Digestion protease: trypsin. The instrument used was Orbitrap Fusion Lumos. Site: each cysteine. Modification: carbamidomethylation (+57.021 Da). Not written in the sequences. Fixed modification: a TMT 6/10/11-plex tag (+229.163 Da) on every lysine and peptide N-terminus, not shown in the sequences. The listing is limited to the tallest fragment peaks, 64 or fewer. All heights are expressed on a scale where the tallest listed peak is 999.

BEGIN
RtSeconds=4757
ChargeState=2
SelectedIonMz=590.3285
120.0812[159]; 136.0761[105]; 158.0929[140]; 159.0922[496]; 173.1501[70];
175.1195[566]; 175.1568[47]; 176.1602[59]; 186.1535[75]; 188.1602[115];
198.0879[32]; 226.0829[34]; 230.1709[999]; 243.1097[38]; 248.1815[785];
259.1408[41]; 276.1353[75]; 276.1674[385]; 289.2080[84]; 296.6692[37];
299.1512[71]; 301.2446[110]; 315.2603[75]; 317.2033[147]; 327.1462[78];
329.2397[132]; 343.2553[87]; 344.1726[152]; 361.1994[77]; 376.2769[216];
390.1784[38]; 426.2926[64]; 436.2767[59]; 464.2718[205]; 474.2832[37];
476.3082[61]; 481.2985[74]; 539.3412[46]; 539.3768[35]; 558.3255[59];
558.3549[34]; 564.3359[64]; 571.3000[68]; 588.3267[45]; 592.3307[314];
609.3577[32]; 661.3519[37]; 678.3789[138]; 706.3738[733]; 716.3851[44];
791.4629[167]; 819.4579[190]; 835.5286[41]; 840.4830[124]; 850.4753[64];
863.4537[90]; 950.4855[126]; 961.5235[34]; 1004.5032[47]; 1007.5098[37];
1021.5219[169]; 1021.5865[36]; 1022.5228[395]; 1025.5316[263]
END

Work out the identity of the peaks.
120.0812: F immonium, 158.0929: y1-NH3, 159.0922: W immonium, 175.1195: y1, 230.1709: whole tag, 289.2080: a1, 317.2033: b1, 344.1726: y2-NH3, 361.1994: y2, 390.1784: internal-FQN, 436.2767: a2, 464.2718: b2, 474.2832: y3, 564.3359: a3, 571.3000: y4-NH3, 588.3267: y4, 592.3307: b3, 678.3789: a4, 706.3738: b4, 716.3851: y5, 791.4629: a5, 819.4579: b5, 863.4537: y6

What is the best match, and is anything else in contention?
SFQNLWR (confident)